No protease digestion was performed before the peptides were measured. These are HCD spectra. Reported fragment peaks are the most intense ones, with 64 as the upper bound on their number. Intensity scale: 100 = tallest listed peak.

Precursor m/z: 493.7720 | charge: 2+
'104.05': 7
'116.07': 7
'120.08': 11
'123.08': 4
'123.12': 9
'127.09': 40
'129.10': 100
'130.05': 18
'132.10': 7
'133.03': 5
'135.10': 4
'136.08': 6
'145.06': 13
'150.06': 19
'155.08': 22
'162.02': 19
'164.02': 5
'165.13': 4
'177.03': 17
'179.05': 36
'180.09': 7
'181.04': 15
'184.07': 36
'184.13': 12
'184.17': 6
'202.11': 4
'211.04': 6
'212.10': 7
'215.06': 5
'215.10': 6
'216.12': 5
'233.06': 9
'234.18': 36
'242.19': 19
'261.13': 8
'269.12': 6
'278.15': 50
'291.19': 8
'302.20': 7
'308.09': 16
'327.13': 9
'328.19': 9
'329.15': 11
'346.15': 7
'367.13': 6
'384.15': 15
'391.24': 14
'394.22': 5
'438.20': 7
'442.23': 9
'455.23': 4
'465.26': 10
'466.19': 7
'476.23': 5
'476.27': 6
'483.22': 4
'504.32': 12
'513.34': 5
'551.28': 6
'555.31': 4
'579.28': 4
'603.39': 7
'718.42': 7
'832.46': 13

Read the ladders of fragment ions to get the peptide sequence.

The precursor, m/z 493.7720 with charge state 2+, has neutral mass 985.529 Da.

The y-ion series, read from the C-terminus, with a start of 19.018 (water plus a proton):
y1 150.06: +131.04 = M
y2 278.15: +128.09 = K
y3 391.24: +113.09 = L/I
y4 504.32: +113.08 = L/I
y5 603.39: +99.07 = V
y6 718.42: +115.03 = D
y7 832.46: +114.04 = N
From the final y ion to the whole peptide (MH+): 154.08 = a gap, perhaps G + P

From a start of one proton (1.007), the b ions read from the N-terminal end:
b2 155.08: +154.07 = a gap, perhaps G + P
b3 269.12: +114.04 = N
b4 384.15: +115.03 = D
b5 483.22: +99.07 = V

Result: [154.07]NDVLLKM, incomplete where a mass is shown. I and L are not distinguished.

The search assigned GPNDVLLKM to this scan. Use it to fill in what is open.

GP weighs 154.074, for the gap of 154.07.
Whole peptide: calculated 985.527 Da, measured 985.529.

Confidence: high, 99%
Peak annotations: y1 = 150.06, y2 = 278.15, y3 = 391.24, y4 = 504.32, y5 = 603.39, y5^2 = 302.20, y6 = 718.42, y7 = 832.46, y8^2 = 465.26, b2 = 155.08, b3 = 269.12, b4 = 384.15, b5 = 483.22, y2-NH3 = 261.13, b4-NH3 = 367.13, b5-NH3 = 466.19, b6-NH3 = 579.28, a2 = 127.09, a5 = 455.23, int(PND) = 327.13, int(DVL) = 328.19, int(NDV) = 329.15, int(NDVL) = 442.23, imm M = 104.05